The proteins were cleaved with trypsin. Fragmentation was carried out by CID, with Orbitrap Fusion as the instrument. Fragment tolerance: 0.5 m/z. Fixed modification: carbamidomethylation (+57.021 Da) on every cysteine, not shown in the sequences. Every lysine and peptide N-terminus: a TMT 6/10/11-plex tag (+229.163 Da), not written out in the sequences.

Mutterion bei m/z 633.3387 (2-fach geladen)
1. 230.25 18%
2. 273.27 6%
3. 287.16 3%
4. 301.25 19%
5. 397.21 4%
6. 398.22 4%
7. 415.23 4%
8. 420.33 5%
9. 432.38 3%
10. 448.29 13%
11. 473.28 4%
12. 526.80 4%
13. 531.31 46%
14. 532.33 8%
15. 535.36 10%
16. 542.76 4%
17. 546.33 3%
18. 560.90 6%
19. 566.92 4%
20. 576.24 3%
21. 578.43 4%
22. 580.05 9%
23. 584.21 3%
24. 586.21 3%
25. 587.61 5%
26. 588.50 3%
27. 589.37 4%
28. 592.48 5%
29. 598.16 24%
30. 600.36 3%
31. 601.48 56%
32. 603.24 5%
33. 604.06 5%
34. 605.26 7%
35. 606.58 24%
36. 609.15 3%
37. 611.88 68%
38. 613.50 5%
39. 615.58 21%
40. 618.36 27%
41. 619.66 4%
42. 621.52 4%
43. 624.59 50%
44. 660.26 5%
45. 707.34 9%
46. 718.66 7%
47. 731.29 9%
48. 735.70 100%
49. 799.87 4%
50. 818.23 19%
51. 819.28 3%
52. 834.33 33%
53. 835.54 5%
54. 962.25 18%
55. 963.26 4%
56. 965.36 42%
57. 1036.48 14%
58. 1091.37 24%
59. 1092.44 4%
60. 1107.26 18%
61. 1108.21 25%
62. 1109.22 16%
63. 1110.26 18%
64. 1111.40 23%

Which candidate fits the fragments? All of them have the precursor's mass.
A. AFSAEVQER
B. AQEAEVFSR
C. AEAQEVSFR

The peptide is AFSAEVQER (A). Looking at matched b and y ions, we get 14 for A, 3 for B and 3 for C.

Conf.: secure, 99%
Ion assignments: 273.27 (a(1)) | 287.16 (y(2)-NH3) | 301.25 (b(1)) | 415.23 (y(3)-NH3) | 420.33 (a(2)) | 432.38 (y(3)) | 448.29 (b(2)) | 531.31 (y(4)) | 532.33 (y(4) isotope) | 535.36 (b(3)) | 624.59 (parent-H2O^2) | 660.26 (y(5)) | 707.34 (a(5)) | 731.29 (y(6)) | 818.23 (y(7)) | 819.28 (y(7) isotope) | 834.33 (b(6)) | 962.25 (b(7)) | 963.26 (b(7) isotope) | 965.36 (y(8)) | 1091.37 (b(8)) | 1092.44 (b(8) isotope)